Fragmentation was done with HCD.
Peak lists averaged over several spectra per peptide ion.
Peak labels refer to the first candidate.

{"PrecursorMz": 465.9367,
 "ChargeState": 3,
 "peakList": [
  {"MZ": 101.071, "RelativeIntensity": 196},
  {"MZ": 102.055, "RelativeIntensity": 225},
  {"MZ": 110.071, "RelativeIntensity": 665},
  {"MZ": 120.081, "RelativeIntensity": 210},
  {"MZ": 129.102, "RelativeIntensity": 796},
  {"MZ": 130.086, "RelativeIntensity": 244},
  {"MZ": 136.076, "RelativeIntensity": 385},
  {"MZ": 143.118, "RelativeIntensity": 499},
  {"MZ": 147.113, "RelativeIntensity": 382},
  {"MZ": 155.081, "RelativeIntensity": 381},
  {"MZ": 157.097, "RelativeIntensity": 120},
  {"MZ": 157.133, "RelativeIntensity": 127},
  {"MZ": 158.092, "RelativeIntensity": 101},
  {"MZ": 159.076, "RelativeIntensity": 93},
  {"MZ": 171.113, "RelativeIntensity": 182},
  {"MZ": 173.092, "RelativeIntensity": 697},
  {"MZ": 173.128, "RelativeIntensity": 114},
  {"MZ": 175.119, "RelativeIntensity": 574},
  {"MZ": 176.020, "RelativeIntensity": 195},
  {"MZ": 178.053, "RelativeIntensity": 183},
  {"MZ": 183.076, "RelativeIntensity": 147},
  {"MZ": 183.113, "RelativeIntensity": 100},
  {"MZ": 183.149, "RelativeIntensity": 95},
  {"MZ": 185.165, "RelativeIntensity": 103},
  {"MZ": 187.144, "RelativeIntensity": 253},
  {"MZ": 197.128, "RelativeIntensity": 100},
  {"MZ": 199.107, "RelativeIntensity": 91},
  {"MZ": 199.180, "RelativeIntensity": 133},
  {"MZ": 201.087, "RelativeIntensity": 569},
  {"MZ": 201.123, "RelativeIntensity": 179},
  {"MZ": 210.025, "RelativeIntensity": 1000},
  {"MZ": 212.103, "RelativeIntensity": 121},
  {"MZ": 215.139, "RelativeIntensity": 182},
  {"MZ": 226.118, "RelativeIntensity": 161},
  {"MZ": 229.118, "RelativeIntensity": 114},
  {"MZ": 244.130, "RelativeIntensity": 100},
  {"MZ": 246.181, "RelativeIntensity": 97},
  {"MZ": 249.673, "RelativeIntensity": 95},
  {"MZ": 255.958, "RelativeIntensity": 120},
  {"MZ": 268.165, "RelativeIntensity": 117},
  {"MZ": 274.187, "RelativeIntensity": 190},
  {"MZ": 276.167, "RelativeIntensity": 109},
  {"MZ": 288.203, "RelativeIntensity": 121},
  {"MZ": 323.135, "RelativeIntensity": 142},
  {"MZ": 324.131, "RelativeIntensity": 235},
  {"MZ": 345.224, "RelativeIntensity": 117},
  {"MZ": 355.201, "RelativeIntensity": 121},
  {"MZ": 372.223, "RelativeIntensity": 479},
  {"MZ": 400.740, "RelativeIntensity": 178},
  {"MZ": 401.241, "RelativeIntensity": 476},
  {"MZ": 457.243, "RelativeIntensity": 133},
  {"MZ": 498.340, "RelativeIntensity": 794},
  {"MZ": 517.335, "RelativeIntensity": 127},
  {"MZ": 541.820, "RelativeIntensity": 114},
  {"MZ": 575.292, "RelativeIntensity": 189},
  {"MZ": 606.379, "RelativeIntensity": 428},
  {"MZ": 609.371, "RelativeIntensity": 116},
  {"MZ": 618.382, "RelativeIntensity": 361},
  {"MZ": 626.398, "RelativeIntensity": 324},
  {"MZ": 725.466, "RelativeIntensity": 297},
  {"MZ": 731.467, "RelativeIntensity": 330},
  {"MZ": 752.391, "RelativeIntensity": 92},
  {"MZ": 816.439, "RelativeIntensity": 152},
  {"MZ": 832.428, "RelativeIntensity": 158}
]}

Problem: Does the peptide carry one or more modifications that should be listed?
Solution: Negative.

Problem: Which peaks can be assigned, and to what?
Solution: {"175.12": "y1", "288.20": "y2", "498.34": "y4", "249.67": "y4^2", "626.40": "y5", "725.47": "y6", "541.82": "y9^2", "201.09": "b2", "158.09": "y1-17", "609.37": "y5-17", "183.08": "b2-18", "752.39": "b7-18", "102.06": "a1", "173.09": "a2", "457.24": "internal DNKV", "101.07": "Q immonium"}

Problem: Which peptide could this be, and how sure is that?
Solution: EAIDNKVQPLIR
Confidence: firm

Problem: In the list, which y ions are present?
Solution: y1, y2, y4, y5, y6 and y9.

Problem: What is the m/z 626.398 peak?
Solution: The annotation at m/z 626.398 is y5, which stands for the last 5 residues (QPLIR), charge 1+.